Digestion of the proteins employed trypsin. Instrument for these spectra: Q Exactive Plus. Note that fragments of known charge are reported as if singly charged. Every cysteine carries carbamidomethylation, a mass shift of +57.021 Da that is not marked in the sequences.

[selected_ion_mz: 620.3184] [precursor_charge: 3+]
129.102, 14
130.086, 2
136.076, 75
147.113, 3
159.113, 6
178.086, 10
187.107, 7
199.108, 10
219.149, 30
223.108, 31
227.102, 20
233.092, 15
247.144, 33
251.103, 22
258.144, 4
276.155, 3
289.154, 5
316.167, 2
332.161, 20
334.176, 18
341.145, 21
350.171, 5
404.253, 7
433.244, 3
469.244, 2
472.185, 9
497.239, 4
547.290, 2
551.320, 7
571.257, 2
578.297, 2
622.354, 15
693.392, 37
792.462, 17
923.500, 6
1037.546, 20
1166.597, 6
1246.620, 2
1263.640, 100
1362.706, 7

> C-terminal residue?
Lysine, K.

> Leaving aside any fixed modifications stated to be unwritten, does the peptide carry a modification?
No, none.

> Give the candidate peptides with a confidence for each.
YSVFVPENMVAAFKEK
Chance of being right: 99%
Runners-up: none

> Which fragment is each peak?
y1-H2O 129.102; y1-NH3 130.086; imm(Y) 136.076; y1 147.113; int(SV-CO) 159.113; int(SV) 187.107; int(PE-CO) 199.108; int(VF-CO) 219.149; a2 223.108; int(PE) 227.102; b2-H2O 233.092; int(VF) 247.144; b2 251.103; y2-H2O 258.144; y2 276.155; int(SVF-H2O) 316.167; b3-H2O 332.161; int(SVF) 334.176; int(PEN) 341.145; b3 350.171; y3 404.253; int(SVFV) 433.244; a4 469.244; int(PENM) 472.185; b4 497.239; y4 551.320; int(PENMV) 571.257; b5-H2O 578.297; y5 622.354; y6 693.392; y7 792.462; y8 923.500; y9 1037.546; y10 1166.597; y11-NH3 1246.620; y11 1263.640; y12 1362.706

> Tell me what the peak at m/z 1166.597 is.
m/z 1166.597 is assigned as y10, that is, the last 10 residues (ENMVAAFKEK), charge 1+.

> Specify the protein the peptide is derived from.
Putative glyceraldehyde-3-phosphate dehydrogenase, phosphorylating (gap, A0A060HNE8), residues 80 to 95.